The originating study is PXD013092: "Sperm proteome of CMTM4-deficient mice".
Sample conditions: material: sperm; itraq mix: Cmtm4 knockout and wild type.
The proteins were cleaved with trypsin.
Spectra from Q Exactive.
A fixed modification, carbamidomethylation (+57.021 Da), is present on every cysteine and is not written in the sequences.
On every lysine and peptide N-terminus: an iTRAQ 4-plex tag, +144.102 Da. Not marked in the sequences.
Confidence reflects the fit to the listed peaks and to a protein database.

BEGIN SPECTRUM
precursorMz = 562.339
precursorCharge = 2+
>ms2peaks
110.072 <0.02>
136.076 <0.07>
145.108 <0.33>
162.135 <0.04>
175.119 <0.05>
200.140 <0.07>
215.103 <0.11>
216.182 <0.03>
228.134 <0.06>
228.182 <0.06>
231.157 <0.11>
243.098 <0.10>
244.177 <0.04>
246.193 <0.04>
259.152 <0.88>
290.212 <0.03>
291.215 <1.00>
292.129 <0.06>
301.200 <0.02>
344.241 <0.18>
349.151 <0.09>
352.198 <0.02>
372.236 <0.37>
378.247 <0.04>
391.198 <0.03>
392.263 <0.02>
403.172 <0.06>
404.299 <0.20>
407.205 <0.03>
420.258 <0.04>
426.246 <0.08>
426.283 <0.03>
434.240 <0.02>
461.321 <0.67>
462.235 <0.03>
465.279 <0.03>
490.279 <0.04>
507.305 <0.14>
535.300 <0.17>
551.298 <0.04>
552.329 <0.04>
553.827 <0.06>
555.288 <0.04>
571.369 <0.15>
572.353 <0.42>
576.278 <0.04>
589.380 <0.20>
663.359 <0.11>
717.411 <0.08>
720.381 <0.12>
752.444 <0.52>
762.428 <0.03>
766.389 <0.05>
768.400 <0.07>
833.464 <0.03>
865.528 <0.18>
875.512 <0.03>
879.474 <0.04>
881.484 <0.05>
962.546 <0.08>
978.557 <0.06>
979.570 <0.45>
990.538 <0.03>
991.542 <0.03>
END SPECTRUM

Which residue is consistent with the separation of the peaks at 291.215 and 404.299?
Difference 113.084, in line with leucine or isoleucine (L/I) (residue mass 113.084).

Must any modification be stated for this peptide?
Modifications to report: none.

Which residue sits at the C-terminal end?
Lysine (K).

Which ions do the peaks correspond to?
291.22 -> y1 +K, 404.30 -> y2 +I, 461.32 -> y3 +G, 589.38 -> y4 +Q, 752.44 -> y5 +Y, 865.53 -> y6 +I, 259.15 -> b1 +N, 372.24 -> b2 +I, 535.30 -> b3 +Y, 663.36 -> b4 +Q, 720.38 -> b5 +G, 833.46 -> b6 +I, 571.37 -> y4-H2O, 572.35 -> y4-NH3, 231.16 -> a1, 344.24 -> a2, 507.31 -> a3, 553.83 -> prec-NH3++, 292.13 -> int. YQ, 349.15 -> int. YQG, 462.24 -> int. IYQG, 136.08 -> imm Y, 145.11 -> whole tag

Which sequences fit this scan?
* NIYQGIK, probability 0.99